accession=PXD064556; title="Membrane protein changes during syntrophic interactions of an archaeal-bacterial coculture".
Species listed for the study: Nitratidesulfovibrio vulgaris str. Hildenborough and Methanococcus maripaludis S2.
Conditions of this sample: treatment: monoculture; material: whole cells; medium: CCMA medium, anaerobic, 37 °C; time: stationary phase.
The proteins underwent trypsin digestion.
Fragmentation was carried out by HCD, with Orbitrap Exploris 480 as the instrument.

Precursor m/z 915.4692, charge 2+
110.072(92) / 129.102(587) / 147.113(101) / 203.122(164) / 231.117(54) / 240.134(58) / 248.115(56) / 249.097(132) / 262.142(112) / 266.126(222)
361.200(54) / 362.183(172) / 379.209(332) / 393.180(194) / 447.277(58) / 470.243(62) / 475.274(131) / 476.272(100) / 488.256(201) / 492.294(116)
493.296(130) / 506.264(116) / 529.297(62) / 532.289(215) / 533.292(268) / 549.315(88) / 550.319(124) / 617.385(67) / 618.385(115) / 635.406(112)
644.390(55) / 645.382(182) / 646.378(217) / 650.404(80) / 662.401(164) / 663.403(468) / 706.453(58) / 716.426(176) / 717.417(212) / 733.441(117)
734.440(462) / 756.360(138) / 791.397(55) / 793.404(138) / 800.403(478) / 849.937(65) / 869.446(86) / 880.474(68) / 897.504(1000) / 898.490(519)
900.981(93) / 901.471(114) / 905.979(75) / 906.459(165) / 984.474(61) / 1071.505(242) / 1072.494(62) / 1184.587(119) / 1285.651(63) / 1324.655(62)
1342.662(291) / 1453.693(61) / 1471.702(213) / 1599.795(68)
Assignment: MVKEGTISDISYIMDK, probability 0.90
Mods: none; Chemical formula: C79H132N18O27S2; Theoretical neutral mass: 1828.8951 Da; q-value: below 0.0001; From protein: Small ribosomal subunit protein uS5 (rps5, Q6LXD3); Species: Methanococcus maripaludis; Measured neutral mass: 1828.924 Da; Stretches of unproven order: G5-T6, S11-Y12
Peak assignments: y1-H2O 129.102 | y1 147.113 | a2 203.122 | b2 231.117 | y2 262.142 | y3 393.180 | b4-H2O 470.243 | b4 488.256 | y4 506.264 | y6 756.360 | y14-H2O²⁺ 791.397 | y14²⁺ 800.403 | y15²⁺ 849.937 | y7 869.446 | precursor-H2O²⁺ 906.459 | y8 984.474 | y9 1071.505 | y10 1184.587 | b12 1324.655 | y12 1342.662 | y13-H2O 1453.693 | y13 1471.702 | y14 1599.795